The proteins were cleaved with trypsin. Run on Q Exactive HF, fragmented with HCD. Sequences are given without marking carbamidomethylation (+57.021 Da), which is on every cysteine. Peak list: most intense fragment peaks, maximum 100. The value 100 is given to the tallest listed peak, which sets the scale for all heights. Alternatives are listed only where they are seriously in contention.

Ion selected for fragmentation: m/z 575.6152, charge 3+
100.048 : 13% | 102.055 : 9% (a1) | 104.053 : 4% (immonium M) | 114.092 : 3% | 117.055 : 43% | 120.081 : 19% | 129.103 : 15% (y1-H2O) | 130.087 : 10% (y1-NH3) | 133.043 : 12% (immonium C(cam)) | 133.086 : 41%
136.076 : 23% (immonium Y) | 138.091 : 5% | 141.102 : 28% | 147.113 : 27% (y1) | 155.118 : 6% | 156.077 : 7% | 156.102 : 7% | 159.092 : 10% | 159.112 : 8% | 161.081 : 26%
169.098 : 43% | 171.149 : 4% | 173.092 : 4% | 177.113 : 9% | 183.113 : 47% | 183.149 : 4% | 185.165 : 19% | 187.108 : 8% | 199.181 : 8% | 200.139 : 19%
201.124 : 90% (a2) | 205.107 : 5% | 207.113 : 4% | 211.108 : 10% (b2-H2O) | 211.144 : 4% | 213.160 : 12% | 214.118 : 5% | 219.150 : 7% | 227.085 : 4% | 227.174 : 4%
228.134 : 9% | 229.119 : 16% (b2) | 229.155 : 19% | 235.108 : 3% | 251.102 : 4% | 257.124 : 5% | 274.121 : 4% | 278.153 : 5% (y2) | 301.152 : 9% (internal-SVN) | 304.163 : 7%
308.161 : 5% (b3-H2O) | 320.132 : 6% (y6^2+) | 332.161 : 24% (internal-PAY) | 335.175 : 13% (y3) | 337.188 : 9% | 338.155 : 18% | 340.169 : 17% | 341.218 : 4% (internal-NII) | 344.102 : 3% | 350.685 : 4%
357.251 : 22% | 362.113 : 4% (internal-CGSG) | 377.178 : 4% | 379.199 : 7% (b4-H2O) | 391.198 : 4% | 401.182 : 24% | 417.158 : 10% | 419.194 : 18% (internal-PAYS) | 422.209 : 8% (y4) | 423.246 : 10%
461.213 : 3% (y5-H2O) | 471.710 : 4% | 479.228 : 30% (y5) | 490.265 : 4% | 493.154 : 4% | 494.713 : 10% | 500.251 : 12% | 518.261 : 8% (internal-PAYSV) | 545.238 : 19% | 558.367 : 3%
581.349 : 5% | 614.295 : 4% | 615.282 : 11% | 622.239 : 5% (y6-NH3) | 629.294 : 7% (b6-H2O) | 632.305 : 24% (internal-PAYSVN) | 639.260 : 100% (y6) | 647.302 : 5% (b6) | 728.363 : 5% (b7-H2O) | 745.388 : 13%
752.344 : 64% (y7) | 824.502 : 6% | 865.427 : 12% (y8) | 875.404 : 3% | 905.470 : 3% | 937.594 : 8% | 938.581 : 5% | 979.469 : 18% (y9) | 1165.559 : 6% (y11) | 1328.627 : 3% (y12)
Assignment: EVPAYSVNIICGSGMK, probability 0.99
Mods: only the fixed ones
Molecular formula: C74H121N19O24S2
Precursor mass error: -2.1 ppm
Intensity explained: 46%
Peptide ends: one end was not made by the enzyme